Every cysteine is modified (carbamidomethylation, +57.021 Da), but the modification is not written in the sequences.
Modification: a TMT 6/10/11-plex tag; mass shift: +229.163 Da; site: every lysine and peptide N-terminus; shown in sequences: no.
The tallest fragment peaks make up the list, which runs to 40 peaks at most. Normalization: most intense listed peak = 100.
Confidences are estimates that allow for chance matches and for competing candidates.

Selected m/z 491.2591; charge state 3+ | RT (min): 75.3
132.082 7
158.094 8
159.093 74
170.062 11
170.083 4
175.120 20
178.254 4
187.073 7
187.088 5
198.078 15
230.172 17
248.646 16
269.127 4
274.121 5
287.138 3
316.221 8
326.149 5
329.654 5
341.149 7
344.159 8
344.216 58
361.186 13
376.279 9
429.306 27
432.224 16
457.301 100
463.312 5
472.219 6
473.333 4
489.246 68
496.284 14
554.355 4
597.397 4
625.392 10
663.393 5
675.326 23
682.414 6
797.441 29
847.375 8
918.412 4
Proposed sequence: NLPAGDWGAGER, 99%
PTMs: only the fixed ones; Molecular formula: C61[13C]4H99N18[15N]O20; Theoretical neutral mass: 1470.7418 Da; Mass error: +9.3 ppm; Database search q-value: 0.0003; Taxon: Desulfitobacterium hafniense; Observed mass: 1470.755 Da; Specificity: one end was not made by the enzyme
Ion assignments:
175.120	y1
361.186	y3
432.224	y4
489.246	y5
675.326	y6
847.375	y8
918.412	y9
344.216	b1
457.301	b2
554.355	b3
625.392	b4
682.414	b5
797.441	b6
158.094	y1-NH3
287.138	y2-NH3
344.159	y3-NH3
472.219	y5-NH3
329.654	y6-NH3^2
316.221	a1
429.306	a2
597.397	a4
187.073	GE internal
341.149	PAGD internal
159.093	imm(W)
230.172	tag ion

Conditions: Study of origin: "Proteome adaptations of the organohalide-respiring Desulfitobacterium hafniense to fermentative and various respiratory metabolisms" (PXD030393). Taxonomy: Desulfitobacterium hafniense DCB-2. Sample conditions: strain: DCB-2; material: cells; extract: OFF-Gel peptide fraction; fraction: 02. The protease here was trypsin. Tandem mass spectra were obtained on Orbitrap Fusion Lumos by means of HCD fragmentation.